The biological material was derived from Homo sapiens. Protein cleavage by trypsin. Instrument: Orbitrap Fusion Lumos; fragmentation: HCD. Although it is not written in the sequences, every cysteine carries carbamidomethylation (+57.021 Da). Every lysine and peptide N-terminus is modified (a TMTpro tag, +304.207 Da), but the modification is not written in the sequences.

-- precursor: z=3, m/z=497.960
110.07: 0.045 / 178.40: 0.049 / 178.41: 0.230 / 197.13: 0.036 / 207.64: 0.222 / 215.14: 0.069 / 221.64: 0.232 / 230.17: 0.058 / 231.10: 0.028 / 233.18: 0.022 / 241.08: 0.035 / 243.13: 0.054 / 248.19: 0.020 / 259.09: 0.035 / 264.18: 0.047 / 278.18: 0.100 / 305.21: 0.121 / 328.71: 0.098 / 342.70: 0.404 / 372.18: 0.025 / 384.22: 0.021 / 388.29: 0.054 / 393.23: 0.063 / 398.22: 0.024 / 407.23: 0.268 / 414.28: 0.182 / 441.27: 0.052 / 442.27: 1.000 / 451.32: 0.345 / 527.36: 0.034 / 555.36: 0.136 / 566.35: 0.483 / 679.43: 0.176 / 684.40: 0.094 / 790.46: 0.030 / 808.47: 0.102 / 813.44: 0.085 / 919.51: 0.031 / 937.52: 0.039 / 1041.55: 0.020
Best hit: HLEELDK
ID confidence: very strong
Could also be: n/a
Modifications: only the fixed ones; Theoretical neutral mass: 1490.8590 Da; Explained intensity: 81%; Bonds covered: 6 of 6; Neutral mass: 1490.858 Da; Order not shown by the fragments: none
Peak identities: [(110.07, "imm(H)"), (215.14, "LE-CO internal"), (221.64, "b1(2+)"), (231.10, "EE-CO internal"), (241.08, "EE-H2O internal"), (243.13, "LE internal"), (259.09, "EE internal"), (278.18, "b2(2+)"), (305.21, "intact tag"), (342.70, "b3(2+)"), (372.18, "LEE internal"), (398.22, "b4-H2O(2+)"), (407.23, "b4(2+)"), (414.28, "a1"), (442.27, "b1"), (451.32, "y1"), (527.36, "a2"), (555.36, "b2"), (566.35, "y2"), (679.43, "y3"), (684.40, "b3"), (790.46, "y4-H2O"), (808.47, "y4"), (813.44, "b4"), (919.51, "y5-H2O"), (937.52, "y5"), (1041.55, "b6")]